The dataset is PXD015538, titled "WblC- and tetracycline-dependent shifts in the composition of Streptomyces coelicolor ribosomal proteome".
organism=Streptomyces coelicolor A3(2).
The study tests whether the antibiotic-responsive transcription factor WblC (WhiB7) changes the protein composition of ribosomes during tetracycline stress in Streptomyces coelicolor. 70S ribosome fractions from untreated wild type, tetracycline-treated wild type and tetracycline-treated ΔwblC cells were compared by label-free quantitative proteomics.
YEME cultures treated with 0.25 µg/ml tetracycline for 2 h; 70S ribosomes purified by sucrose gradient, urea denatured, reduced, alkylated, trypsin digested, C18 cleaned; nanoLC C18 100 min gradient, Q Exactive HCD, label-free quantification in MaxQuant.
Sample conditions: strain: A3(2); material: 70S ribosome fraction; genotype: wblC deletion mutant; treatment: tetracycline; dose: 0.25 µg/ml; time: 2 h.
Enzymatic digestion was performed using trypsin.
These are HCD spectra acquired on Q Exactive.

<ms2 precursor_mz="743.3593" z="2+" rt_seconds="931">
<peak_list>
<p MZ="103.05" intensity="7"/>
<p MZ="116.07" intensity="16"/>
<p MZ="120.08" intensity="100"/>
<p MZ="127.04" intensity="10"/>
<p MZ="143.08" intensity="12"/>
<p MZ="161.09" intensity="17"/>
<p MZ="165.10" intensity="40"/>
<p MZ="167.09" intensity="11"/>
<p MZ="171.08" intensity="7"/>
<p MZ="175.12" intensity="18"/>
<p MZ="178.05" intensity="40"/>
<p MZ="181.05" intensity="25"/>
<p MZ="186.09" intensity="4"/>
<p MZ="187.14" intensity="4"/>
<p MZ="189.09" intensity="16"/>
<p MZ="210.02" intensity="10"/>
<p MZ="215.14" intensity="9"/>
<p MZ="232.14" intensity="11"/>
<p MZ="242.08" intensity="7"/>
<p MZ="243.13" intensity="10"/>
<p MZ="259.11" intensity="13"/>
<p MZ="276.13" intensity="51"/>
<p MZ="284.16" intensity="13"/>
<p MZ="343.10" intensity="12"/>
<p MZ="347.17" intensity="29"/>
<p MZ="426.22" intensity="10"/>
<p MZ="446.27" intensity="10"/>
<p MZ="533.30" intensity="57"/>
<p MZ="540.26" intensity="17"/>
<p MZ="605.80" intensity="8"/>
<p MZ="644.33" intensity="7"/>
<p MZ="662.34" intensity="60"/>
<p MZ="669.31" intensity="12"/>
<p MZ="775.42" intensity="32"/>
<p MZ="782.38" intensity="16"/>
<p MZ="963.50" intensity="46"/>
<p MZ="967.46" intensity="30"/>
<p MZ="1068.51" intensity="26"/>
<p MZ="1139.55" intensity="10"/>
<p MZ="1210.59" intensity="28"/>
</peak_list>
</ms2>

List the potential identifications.
FQAATGQLENH(cam)GR (probable, 90%)

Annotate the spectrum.
y_1+ (175.12), y_2+ (232.14), y_3+ (426.22), y_4+ (540.26), y_5+ (669.31), y_6+ (782.38), y_8+ (967.46), y_9+ (1068.51), y_10+ (1139.55), y_11+ (1210.59), y_11++ (605.80), b_2+ (276.13), b_3+ (347.17), b_2-NH3+ (259.11), AA internal (143.08), LE-CO internal (215.14), LE internal (243.13), Imm-F (120.08)

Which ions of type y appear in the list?
y1, y2, y3, y4, y5, y6, y8, y9, y10 and y11.

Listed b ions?
b2 and b3.